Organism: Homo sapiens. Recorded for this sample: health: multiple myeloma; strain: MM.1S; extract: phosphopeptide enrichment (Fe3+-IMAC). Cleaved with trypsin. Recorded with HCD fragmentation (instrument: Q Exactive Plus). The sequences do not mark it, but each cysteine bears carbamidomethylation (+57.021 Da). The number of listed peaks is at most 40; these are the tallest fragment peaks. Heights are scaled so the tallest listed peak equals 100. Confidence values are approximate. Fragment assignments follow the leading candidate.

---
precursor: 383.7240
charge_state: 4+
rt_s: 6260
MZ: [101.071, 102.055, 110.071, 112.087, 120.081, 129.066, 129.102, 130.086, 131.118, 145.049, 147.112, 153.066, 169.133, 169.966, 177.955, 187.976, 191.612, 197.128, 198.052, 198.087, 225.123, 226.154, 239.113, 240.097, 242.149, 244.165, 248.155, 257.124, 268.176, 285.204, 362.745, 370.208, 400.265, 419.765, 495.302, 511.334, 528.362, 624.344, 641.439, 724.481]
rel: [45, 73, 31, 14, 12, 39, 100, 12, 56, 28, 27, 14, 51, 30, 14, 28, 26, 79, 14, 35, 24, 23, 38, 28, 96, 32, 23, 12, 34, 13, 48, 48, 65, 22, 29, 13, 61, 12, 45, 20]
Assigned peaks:
147.112  y1 +K
244.165  y2 +P
400.265  y3 +R
528.362  y4 +K
641.439  y5 +L
242.149  b2 +IQ
370.208  b3 +Q
129.102  y1-H2O
130.086  y1-NH3
226.154  y2-H2O
511.334  y4-NH3
724.481  y6-H3PO4
362.745  y6-H3PO4 2+
419.765  y7-H3PO4 2+
225.123  b2-NH3
101.071  immonium Q
112.087  immonium R-NH3
Potential peptides:
1) IQQLLNT(+79.97)LKRPK | confident, 99%
Chemical formula: C65H119N20O20P; Monoisotopic mass: 1530.8647 Da; Error: +1.4 ppm; Share of listed intensity explained: 49%; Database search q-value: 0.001; Neutral mass: 1530.867 Da; Order not fixed by the main ion series: I1-Q2, L4-T7